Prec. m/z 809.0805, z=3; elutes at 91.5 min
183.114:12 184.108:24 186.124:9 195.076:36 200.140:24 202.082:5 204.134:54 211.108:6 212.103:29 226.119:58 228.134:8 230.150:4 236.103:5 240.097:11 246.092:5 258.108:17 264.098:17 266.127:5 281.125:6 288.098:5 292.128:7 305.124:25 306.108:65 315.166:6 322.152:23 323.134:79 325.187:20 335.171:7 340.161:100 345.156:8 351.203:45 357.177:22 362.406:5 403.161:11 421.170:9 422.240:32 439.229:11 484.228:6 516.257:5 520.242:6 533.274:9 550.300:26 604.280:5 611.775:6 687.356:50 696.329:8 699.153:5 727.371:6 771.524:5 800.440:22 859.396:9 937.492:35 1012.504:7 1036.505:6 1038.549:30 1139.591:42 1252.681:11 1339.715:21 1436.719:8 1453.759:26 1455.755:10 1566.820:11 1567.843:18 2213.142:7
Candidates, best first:
1) NPQVEQYLNSLTTHLHQAFGK (prob. 0.99)
Mods: none; Molecular formula: C108H165N31O33; Monoisotopic mass: 2424.2186 Da; Mass error: +0.4 ppm; Explained intensity: 81%; Bond coverage: 17 of 20; Observed mass: 2424.220 Da; Residues the ladder does not order: N1-P2, E5-Q6, G20-K21
Annotation:
184.108,a2
186.124,y2-H2O
195.076,b2-NH3
200.140,int(QV-CO)
202.082,int(NS)
204.134,y2
212.103,b2
226.119,int(PQ)
228.134,int(QV)
240.097,int(EQ-H2O)
258.108,int(EQ)
266.127,int(HQ)
292.128,int(QY)
315.166,int(LNS)
322.152,b3-H2O
323.134,b3-NH3
325.187,int(PQV)
340.161,b3
351.203,y3
357.177,int(QVE)
403.161,int(EQY-H2O)
421.170,int(EQY)
422.240,y4
439.229,b4
484.228,int(HQAF)
520.242,int(VEQY)
533.274,y5-NH3
550.300,y5
687.356,y6
696.329,b6
727.371,y13²⁺
800.440,y7
859.396,b7
937.492,y8
1038.549,y9
1139.591,y10
1252.681,y11
1339.715,y12
1436.719,y13-NH3
1453.759,y13
1566.820,y14
1567.843,y14 13C

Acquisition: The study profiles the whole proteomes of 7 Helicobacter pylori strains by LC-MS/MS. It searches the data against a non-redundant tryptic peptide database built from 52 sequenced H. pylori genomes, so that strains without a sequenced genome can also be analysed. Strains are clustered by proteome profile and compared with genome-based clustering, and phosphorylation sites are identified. Recorded for this sample: organism: Helicobacter pylori. Protease used: trypsin.